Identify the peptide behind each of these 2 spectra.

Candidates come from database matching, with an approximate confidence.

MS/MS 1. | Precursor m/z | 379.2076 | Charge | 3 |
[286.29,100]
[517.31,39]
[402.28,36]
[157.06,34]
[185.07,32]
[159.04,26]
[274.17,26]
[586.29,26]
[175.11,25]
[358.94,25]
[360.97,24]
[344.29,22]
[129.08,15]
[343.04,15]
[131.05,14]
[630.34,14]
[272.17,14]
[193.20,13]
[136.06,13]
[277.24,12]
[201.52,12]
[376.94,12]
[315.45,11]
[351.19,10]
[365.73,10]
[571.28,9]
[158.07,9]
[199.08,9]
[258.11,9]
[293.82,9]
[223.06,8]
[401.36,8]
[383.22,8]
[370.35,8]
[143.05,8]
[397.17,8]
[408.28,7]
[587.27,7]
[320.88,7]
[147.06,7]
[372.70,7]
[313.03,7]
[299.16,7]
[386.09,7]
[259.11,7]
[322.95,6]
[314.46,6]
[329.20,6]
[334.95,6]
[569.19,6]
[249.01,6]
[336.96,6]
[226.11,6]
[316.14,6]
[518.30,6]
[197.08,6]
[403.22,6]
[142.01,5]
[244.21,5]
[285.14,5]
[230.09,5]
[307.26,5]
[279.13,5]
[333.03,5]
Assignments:
175.11,y1
383.22,y6++
258.11,b2
586.29,b5
293.82,b5++
351.19,b6++
157.06,y1-H2O
587.27,b5 M+1
Candidate: KELQSDFLR - very likely
Precursor error: -2.1 ppm
Explained intensity: 15%

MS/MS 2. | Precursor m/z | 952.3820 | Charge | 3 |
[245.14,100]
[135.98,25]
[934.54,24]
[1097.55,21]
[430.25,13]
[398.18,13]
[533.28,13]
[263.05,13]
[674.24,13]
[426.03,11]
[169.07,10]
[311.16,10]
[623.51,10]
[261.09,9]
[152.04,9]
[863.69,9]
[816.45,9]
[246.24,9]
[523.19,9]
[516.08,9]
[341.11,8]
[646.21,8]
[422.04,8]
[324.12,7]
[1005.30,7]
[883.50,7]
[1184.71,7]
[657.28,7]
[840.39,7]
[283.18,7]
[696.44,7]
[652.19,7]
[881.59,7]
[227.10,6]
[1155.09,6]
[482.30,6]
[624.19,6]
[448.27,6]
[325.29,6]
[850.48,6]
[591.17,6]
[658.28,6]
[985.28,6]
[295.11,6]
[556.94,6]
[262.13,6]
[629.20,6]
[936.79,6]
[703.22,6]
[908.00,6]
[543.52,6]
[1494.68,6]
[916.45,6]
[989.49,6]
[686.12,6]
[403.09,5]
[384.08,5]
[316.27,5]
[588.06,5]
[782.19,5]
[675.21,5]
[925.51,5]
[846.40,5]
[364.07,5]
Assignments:
245.14,y2
316.27,y3
516.08,y5
263.05,b2
426.03,b3
556.94,b4
686.12,b5
227.10,y2-H2O
629.20,y6-H2O
398.18,a3
135.98,imm Y
Candidate: DM[Oxidation]YMESEGGDGYLAPENGYLMEAAPE - very likely
Precursor error: -1.9 ppm
Explained intensity: 33%

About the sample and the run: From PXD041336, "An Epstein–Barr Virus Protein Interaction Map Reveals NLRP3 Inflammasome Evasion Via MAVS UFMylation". Sampled organism(s): Homo sapiens. The sample: strain: P3HR-1 ZHT/RHT (Burkitt lymphoma B cell line, type II EBV); material: cells; genotype: doxycycline-inducible HA-tagged EBV ORF; treatment: lytic induction (4-hydroxytamoxifen 400 nM and sodium butyrate 500 µM) plus doxycycline 5 µg/ml bait induction; time: 24 h lytic induction, 15 h doxycycline; medium: RPMI-1640 with 10% FBS; extract: anti-HA affinity purification, HA peptide elution. Digest: trypsin. Spectra were acquired by HCD fragmentation; the instrument was Orbitrap Fusion Lumos. MS2 resolution: low (0.5 m/z tolerance).